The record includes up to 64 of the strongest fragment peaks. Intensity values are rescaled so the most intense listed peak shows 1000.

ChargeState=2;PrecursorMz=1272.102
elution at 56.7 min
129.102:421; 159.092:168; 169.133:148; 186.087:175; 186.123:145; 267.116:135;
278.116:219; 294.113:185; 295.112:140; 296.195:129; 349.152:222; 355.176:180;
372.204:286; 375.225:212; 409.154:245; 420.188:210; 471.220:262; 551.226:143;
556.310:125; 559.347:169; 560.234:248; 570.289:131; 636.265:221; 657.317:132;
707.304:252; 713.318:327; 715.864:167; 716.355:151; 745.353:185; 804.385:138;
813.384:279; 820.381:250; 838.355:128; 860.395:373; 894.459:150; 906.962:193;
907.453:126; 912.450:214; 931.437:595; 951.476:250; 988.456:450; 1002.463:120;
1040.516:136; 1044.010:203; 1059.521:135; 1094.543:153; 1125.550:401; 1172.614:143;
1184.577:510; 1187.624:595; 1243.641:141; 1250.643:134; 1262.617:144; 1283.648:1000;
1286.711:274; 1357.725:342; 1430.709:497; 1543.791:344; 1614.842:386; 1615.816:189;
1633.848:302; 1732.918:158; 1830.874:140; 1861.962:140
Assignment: WGKPEDFAGPVVFLASEAANYMSG
Match probability: 99%
Chemical formula: C117H167N27O35S
Explained intensity: 55%
Cleavages seen: 13 of 23
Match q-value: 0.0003
Protein: 2-deoxy-D-gluconate 3-dehydrogenase (Celly_0409, F0RIB8)
Position in protein: 221-244
Species: Cellulophaga lytica
Residues the ladder does not order: W1-K3, P4-D6, P10-V11, S16-A18, A19-N20, M22-G24
Fragment assignments: 159.09 imm. W | 186.09 internal-AN | 186.12 internal-GK | 267.12 internal-YM-CO | 278.12 internal-NY | 294.11 y3 | 295.11 internal-YM | 296.20 internal-PVV | 349.15 internal-ANY | 355.18 b3-NH3 | 372.20 b3 | 409.15 internal-NYM | 420.19 internal-AANY | 560.23 internal-PEDFA | 713.32 b6 | 715.86 b13 2+ | 860.40 b7 | 906.96 b17-H2O 2+ | 907.45 b17-NH3 2+ | 931.44 b8 | 951.48 b18 2+ | 988.46 b9 | 1044.01 b20 2+ | 1125.55 b21 2+ | 1184.58 b11 | 1283.65 b12 | 1430.71 b13 | 1543.79 b14 | 1614.84 b15

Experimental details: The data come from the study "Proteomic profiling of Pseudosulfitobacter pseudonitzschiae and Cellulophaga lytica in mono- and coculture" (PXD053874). Organisms in this study: Cellulophaga lytica and Pseudosulfitobacter pseudonitzschiae. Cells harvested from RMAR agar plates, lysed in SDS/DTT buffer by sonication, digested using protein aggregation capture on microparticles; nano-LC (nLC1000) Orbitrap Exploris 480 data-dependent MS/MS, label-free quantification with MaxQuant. Experimental condition: material: cells from agar colonies; medium: RMAR agar (1.2% agar). Digestion was done with trypsin. Acquisition details: instrument Orbitrap Exploris 480, fragmentation HCD.